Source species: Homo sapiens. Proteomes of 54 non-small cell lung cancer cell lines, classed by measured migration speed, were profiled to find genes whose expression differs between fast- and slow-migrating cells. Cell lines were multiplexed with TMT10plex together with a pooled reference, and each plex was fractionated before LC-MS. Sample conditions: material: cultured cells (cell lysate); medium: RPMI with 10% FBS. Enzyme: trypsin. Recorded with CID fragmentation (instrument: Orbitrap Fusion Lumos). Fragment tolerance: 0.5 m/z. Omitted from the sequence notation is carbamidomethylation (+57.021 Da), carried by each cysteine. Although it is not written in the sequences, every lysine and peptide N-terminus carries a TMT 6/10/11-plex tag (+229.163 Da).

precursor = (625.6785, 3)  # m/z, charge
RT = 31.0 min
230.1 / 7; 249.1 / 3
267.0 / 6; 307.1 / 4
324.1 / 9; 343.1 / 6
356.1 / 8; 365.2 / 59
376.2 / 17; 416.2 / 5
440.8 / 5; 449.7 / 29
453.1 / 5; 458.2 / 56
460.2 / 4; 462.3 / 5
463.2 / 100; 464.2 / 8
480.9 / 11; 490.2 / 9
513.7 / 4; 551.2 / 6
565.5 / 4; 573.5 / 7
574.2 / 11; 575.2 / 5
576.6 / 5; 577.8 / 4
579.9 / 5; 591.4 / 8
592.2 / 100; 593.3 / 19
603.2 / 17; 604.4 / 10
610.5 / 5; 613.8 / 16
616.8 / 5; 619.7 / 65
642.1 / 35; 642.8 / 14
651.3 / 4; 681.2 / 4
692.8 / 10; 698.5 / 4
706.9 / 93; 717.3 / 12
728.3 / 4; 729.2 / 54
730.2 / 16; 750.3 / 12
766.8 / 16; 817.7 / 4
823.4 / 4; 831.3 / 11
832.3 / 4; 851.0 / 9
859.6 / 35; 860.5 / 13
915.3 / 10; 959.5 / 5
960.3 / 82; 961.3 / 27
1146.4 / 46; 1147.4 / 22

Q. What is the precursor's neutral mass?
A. By the relation M = (m/z − 1.00728) × 3, M is 1874.014 Da.

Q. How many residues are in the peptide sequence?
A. It contains 11 residues.

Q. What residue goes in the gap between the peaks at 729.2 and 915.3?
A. The observed gap, 186.1, agrees with the residue mass of tryptophan (W), 186.1.

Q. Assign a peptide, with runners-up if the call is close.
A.
- IFINNEWHESK, 99%

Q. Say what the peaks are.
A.
m/z 343.1: b1
m/z 365.2: y4^2+
m/z 376.2: y1
m/z 416.2: b5^2+
m/z 449.7: y5-NH3^2+ or y5-H2O^2+
m/z 458.2: y5^2+
m/z 462.3: a2
m/z 463.2: y2
m/z 464.2: y2 isotope
m/z 480.9: b6^2+
m/z 490.2: b2
m/z 513.7: y6-H2O^2+
m/z 574.2: y3-H2O or b7^2+
m/z 579.9: y7^2+
m/z 592.2: y3
m/z 593.3: y3 isotope
m/z 603.2: b3
m/z 619.7: parent-H2O^3+
m/z 642.1: b8^2+
m/z 706.9: b9^2+
m/z 717.3: b4
m/z 729.2: y4
m/z 730.2: y4 isotope
m/z 750.3: b10^2+
m/z 766.8: y10^2+
m/z 831.3: b5
m/z 832.3: b5 isotope
m/z 915.3: y5
m/z 960.3: b6
m/z 961.3: b6 isotope
m/z 1146.4: b7
m/z 1147.4: b7 isotope